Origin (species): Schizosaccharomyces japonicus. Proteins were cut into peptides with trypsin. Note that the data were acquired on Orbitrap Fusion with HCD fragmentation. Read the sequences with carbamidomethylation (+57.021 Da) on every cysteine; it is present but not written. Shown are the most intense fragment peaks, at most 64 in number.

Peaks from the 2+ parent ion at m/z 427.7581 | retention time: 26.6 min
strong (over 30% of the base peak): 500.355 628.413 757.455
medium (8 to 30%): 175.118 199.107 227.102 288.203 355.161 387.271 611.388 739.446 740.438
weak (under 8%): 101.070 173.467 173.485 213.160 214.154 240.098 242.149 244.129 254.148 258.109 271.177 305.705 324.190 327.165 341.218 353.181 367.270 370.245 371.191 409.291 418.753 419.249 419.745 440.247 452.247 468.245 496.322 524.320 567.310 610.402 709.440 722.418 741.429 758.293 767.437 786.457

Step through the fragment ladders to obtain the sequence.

Precursor (2+) at m/z 427.7581: neutral mass 853.502 Da.

y-ion series, C-terminus onward, starting at 19.018 (water plus a proton):
y1 175.118: +156.100 = R
y2 288.203: +113.085 = L/I
y3 387.271: +99.068 = V
y4 500.355: +113.084 = L/I
y5 628.413: +128.058 = Q
y6 757.455: +129.042 = E
Last y -> MH+ (whole peptide): 97.05 = P

Take a proton (1.007) as the start and read the b series from the N-terminus:
b2 227.102: +226.095 = a mass that would fit E + P
b3 355.161: +128.059 = Q
b4 468.245: +113.084 = L/I
b5 567.310: +99.065 = V
From the final b ion to the whole peptide (MH+ minus water): 269.19 = a mass that would fit L/I + R

Matched to PEQLVLR, 853.502 Da calc. These steps cannot tell L from I.

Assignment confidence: 0.99
What each peak is: 175.118 = y1, 288.203 = y2, 387.271 = y3, 500.355 = y4, 628.413 = y5, 757.455 = y6, 227.102 = b2, 355.161 = b3, 468.245 = b4, 567.310 = b5, 271.177 = y2-NH3, 370.245 = y3-NH3, 611.388 = y5-NH3, 739.446 = y6-H2O, 199.107 = a2, 327.165 = a3, 440.247 = a4, 418.753 = p-H2O(2+), 419.249 = p-NH3(2+), 213.160 = int. LV, 214.154 = int. QL-CO, 240.098 = int. EQ-H2O, 242.149 = int. QL, 258.109 = int. EQ, 341.218 = int. QLV, 353.181 = int. EQL-H2O, 371.191 = int. EQL, 101.070 = immonium Q